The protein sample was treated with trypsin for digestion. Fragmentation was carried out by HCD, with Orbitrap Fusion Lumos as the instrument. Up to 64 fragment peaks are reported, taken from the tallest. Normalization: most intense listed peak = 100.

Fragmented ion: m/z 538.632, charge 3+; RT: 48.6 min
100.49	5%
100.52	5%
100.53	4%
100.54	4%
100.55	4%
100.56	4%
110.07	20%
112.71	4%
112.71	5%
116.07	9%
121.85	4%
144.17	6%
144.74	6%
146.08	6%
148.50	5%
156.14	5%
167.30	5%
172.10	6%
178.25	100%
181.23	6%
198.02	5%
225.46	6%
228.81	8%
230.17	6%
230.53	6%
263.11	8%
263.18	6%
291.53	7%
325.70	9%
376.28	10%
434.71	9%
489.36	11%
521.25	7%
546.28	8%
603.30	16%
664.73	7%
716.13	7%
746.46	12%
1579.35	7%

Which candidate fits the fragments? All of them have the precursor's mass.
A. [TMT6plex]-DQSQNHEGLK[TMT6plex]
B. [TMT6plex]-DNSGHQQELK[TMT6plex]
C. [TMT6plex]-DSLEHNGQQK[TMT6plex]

B.

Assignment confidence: 98%
Assignments: 376.28 = y1, 489.36 = y2, 746.46 = y4, 546.28 = b3, 603.30 = b4, 434.71 = b6^2, 110.07 = immonium H, 230.17 = cleaved tag